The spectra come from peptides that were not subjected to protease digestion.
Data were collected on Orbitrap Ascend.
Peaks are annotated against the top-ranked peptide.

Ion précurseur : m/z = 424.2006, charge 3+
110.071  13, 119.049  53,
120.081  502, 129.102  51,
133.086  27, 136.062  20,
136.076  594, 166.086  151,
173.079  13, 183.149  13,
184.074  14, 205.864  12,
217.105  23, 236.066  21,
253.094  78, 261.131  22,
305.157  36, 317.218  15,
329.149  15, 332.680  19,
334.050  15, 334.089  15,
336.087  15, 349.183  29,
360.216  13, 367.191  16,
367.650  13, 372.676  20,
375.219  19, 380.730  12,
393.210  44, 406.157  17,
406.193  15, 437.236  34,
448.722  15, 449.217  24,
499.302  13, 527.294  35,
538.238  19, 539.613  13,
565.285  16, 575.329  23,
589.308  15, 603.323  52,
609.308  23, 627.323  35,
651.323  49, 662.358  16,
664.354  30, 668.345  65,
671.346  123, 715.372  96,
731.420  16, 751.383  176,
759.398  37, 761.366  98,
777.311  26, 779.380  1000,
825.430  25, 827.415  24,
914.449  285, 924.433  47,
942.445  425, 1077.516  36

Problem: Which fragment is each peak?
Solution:
  166.09 y1 +F
  329.15 y2 +Y
  253.09 b2 +DH
  538.24 b4 +ER
  651.32 b5 +L
  779.38 b6 +Q
  942.45 b7 +Y
  761.37 b6-H2O
  924.43 b7-H2O
  751.38 a6
  914.45 a7
  527.29 int. ERLQ
  110.07 Imm-H
  120.08 Imm-F
  136.08 Imm-Y

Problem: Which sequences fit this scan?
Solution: DHERLQYYF, 99%

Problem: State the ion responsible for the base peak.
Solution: The peak at m/z 779.380 comes from b6, that is, the first 6 residues (DHERLQ), charge 1+.

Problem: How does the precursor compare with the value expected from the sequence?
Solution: The m/z should be 424.1999 in theory, so the error is +1.7 ppm.

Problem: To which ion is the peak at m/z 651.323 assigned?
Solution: The peak at m/z 651.323 is b5: the first 5 residues (DHERL), charge 1+.

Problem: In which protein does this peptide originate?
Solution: NBAS subunit of NRZ tethering complex (NBAS, A2RRP1), residues 1755 to 1763.